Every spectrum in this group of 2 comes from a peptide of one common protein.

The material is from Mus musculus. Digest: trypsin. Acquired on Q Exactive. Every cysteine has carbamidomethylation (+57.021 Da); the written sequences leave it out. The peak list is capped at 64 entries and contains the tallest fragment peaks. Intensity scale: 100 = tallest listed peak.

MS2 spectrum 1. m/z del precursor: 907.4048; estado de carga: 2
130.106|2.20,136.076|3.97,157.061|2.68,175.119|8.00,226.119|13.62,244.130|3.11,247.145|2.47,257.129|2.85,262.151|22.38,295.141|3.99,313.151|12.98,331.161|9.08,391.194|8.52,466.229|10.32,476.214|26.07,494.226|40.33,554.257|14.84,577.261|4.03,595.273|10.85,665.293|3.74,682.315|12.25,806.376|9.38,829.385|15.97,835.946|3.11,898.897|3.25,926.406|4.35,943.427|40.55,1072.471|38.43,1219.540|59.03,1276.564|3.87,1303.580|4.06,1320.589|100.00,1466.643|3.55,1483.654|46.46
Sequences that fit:
#1 SDKYTFENFQYESR [0.99]
Peak identities:
- Y immonium, 136.076
- y1, 175.119
- DK internal, 244.130
- y2, 262.151
- b3-H2O, 313.151
- b3, 331.161
- y3, 391.194
- a4, 466.229
- b4-H2O, 476.214
- b4, 494.226
- y4, 554.257
- b5-H2O, 577.261
- b5, 595.273
- y5-NH3, 665.293
- y5, 682.315
- y12^2, 806.376
- y6, 829.385
- precursor-NH3^2, 898.897
- y7-NH3, 926.406
- y7, 943.427
- y8, 1072.471
- y9, 1219.540
- y10, 1320.589
- y11, 1483.654

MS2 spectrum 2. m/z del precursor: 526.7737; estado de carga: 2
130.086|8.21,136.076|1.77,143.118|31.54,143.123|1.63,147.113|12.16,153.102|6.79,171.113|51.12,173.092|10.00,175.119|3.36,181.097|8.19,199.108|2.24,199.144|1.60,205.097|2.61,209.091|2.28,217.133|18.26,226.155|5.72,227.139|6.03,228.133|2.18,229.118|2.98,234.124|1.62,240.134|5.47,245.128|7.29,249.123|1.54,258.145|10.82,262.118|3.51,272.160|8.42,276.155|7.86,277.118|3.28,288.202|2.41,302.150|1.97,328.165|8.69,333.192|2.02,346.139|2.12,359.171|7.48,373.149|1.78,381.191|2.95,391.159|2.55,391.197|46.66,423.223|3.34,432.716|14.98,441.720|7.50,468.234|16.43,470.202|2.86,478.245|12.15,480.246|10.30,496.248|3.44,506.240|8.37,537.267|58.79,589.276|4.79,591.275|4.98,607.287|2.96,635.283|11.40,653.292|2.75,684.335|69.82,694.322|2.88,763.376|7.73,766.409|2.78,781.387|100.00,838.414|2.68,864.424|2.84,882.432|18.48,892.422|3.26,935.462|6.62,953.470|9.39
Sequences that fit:
#1 VATPFGGFEK [0.99]
Peak identities:
- y1-NH3, 130.086
- a2, 143.118
- y1, 147.113
- b2-H2O, 153.102
- b2, 171.113
- AT internal, 173.092
- TP-H2O internal, 181.097
- TP internal, 199.108
- FG internal, 205.097
- PF-CO internal, 217.133
- PF internal, 245.128
- FE-CO internal, 249.123
- y2-H2O, 258.145
- FGG internal, 262.118
- b3, 272.160
- y2, 276.155
- FE internal, 277.118
- PFG internal, 302.150
- PFGG internal, 359.171
- GGFE internal, 391.159
- y7^2, 391.197
- y3, 423.223
- y8-H2O^2, 432.716
- y8^2, 441.720
- y9-H2O^2, 468.234
- y4, 480.246
- PFGGF internal, 506.240
- y5, 537.267
- PFGGFE internal, 635.283
- y6, 684.335
- y7-H2O, 763.376
- y7, 781.387
- y8-H2O, 864.424
- y8, 882.432
- y9-H2O, 935.462
- y9, 953.470

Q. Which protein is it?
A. Myozenin-2 (Myoz2, Q9JJW5).

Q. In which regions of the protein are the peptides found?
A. SDKYTFENFQYESR (65-78), VATPFGGFEK (188-197).

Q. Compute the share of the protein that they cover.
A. Residues covered: 24; residues in the protein: 264; coverage: 9%.